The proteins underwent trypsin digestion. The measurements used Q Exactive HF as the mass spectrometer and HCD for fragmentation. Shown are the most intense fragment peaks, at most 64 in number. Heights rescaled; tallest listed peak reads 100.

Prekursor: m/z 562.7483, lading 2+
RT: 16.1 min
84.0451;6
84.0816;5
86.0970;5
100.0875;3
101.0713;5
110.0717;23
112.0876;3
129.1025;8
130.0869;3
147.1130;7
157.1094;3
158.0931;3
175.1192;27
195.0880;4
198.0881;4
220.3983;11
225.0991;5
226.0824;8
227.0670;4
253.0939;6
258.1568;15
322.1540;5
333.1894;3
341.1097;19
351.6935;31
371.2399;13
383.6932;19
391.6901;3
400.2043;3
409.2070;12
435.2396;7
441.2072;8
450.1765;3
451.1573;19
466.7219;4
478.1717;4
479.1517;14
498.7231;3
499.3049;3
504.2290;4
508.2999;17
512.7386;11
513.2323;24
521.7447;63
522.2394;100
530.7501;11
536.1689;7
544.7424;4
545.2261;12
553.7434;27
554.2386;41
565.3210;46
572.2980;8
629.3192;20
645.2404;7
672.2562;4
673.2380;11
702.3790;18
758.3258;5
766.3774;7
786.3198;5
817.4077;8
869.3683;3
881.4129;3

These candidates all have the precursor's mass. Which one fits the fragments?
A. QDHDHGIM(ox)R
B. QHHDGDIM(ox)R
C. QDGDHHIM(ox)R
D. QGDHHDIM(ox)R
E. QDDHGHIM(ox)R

(E)

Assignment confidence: very strong
Fragment annotation: 84.0451 Imm-Q-NH3 | 86.0970 Imm-L/I | 101.0713 a1 | 110.0717 Imm-H | 112.0876 Imm-R-NH3 | 157.1094 y1-H2O | 158.0931 y1-NH3 | 175.1192 y1 | 226.0824 b2-H2O | 227.0670 b2-NH3 | 258.1568 y2-CH4SO | 322.1540 y2 | 341.1097 b3-H2O | 351.6935 y6-CH4SO^2 | 371.2399 y3-CH4SO | 383.6932 y6^2 | 409.2070 y7-CH4SO^2 | 435.2396 y3 | 441.2072 y7^2 | 466.7219 y8-CH4SO^2 | 478.1717 b4-H2O | 479.1517 b4-NH3 | 498.7231 y8^2 | 508.2999 y4-CH4SO | 530.7501 parent-CH4SO^2 | 536.1689 b5-NH3 | 553.7434 parent-H2O^2 | 554.2386 parent-NH3^2 | 565.3210 y5-CH4SO | 572.2980 y4 | 629.3192 y5 | 672.2562 b6-H2O | 673.2380 b6-NH3 | 702.3790 y6-CH4SO | 766.3774 y6 | 786.3198 b7-NH3 | 817.4077 y7-CH4SO | 881.4129 y7